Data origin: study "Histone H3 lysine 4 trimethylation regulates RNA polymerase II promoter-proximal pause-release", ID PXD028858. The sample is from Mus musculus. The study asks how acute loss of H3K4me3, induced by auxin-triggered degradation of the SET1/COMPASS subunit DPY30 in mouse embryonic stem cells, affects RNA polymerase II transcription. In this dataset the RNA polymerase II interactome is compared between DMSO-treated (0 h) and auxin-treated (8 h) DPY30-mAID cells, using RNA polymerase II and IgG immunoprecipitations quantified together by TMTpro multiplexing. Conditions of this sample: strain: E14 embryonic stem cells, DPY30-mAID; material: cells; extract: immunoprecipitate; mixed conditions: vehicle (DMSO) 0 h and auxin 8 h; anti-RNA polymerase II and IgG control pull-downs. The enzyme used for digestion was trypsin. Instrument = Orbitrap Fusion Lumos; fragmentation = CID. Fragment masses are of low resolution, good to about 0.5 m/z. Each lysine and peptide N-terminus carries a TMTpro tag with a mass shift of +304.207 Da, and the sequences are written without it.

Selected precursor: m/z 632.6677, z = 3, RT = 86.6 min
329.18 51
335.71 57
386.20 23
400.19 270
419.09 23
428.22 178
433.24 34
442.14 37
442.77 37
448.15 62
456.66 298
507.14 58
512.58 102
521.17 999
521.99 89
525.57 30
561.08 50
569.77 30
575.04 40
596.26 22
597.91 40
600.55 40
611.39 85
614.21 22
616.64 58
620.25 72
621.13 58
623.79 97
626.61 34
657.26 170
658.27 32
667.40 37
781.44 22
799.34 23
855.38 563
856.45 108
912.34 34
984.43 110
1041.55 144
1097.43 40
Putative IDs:
#1 HNNELEPTPGNTLR: secure
Modifications: only the fixed ones | Molecular formula: C74[13C]7H131N23[15N]2O27 | Calculated monoisotopic mass: 1894.9822 Da | Mass error: -0.5 ppm | Intensity explained: 77% | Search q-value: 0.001 | From protein: DNA-directed RNA polymerase II subunit RPB1 (Polr2a, P08775) | Position in protein: 721-734 | Termini: one end was not made by the enzyme
Identified fragments:
521.17,b6++
855.38,y8
456.66,b5++
400.19,b4++
428.22,y8++
657.26,y6
1041.55,b6
984.43,y9
856.45,y8 13C
611.39,b8-H2O++
620.25,b8++
335.71,b3++
329.18,y6++
1097.43,y10
442.14,b1
912.34,b5
658.27,y6 13C
569.77,b7++
799.34,b4